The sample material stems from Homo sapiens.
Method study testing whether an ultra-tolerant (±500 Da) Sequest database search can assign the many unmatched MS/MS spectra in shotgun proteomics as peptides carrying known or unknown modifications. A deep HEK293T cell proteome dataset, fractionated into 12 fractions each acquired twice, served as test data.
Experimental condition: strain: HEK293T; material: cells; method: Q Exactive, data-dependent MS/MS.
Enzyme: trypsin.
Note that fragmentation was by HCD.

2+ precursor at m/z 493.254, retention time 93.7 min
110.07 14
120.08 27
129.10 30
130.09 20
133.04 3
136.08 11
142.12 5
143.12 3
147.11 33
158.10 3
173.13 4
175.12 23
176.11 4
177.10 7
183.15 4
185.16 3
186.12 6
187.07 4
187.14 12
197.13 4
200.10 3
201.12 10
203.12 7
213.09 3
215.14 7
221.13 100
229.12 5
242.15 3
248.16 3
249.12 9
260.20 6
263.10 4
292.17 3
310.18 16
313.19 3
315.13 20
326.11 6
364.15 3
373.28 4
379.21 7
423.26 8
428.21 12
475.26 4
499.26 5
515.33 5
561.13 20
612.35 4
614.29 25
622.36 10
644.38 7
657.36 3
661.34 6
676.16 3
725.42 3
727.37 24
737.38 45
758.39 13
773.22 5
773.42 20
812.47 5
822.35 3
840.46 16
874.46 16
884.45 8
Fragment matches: {"221.13": "a2", "737.38": "y6", "147.11": "y1", "129.10": "y1-H2O", "120.08": "imm. F", "130.09": "y1-NH3", "315.13": "internal-DAQ", "310.18": "y2", "428.21": "internal-DAQL", "136.08": "imm. Y", "622.36": "y5", "249.12": "b2", "423.26": "y3", "884.45": "y7", "187.07": "internal-DA", "263.10": "internal-FD", "200.10": "internal-AQ", "313.19": "internal-AQL", "364.15": "b3", "292.17": "y2-H2O", "242.15": "internal-QL"}
Peptide matches:
1. TFDAQLYK: firm
Modifications: none | Calculated mass: 984.4916 Da | Bond coverage: 6 of 7 | Protein match: ATP-binding cassette sub-family C member 10 (ABCC10, Q5T3U5) | Protein positions: 689-696 | Observed mass: 984.493 Da